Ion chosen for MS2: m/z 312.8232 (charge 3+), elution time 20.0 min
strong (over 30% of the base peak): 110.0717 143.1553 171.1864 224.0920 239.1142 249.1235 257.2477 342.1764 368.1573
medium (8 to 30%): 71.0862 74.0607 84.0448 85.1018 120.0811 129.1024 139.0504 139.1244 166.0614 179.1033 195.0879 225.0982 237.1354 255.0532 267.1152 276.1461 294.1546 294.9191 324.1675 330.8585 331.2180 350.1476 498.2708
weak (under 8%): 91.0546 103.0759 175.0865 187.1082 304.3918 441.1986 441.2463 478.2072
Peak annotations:
342.1764 → y3
441.2463 → y4
498.2708 → y5
239.1142 → b2
368.1573 → b3
187.1082 → y2-H2O
324.1675 → y3-H2O
350.1476 → b3-H2O
478.2072 → b5-H2O
74.0607 → a1
294.1546 → internal-GVH
84.0448 → immonium E-H2O
110.0717 → immonium H
Peptide: THEAGVHSV (0.99)
Formula: C39H61N13O14 | Monoisotopic mass: 935.4461 Da | Error: +1.8 ppm | Bonds covered: 5 of 8 | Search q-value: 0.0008 | Measured neutral mass: 935.448 Da | Stretches of unproven order: T1-H2, H7-V9

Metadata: Source species: Homo sapiens. Experimental condition: extract: MHC class I immunoprecipitated peptides. Measurement was carried out with no protease digestion. The spectra were recorded on orbitrap.